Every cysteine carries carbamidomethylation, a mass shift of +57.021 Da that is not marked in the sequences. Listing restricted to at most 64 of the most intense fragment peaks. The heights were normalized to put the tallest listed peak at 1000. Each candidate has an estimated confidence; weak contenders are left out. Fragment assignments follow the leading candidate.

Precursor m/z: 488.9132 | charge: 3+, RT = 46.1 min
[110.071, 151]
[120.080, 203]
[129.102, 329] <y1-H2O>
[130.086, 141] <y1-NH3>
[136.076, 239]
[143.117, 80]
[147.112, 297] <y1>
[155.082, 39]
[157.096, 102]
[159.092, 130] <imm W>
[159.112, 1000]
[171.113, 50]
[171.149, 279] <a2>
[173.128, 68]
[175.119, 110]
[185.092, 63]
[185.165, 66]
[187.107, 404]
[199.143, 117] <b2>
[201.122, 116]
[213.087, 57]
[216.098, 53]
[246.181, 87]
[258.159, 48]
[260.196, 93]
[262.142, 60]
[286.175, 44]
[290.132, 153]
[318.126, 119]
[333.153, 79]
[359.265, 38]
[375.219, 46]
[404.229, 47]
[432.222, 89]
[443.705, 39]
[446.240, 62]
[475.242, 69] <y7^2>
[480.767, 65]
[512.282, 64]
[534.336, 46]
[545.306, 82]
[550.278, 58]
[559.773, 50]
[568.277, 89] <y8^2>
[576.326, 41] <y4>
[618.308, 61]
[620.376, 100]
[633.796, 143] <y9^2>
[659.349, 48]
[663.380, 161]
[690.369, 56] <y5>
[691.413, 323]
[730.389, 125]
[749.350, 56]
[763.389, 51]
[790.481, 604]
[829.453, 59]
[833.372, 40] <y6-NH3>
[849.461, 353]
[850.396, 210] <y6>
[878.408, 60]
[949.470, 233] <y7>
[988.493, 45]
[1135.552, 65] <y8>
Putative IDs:
* VVMWVCNLCRK, near certain
Chemical formula: C63H105N19O15S3; Calculated mass: 1463.7200 Da; Explained intensity: 26%; Bonds covered: 7 of 10; Precursor neutral mass: 1463.718 Da
Further peaks fit a co-eluting peptide: SVVANFIVK, charge 2, m/z 488.79; its peaks: b2 at 187.11, y2 at 246.18, b3 at 286.18, y3 at 359.27, y5 at 620.38, y6 at 691.41, y7 at 790.48

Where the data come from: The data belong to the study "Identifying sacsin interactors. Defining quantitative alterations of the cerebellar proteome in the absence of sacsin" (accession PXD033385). Species listed for the study: Homo sapiens and Mus musculus. Recorded for this sample: strain: C57BL/6; material: cerebellum; genotype: wild type; extract: whole tissue lysate (8 M urea); method: Orbitrap Exploris 480. Enzymatic digestion was performed using trypsin. Fragmentation technique: HCD.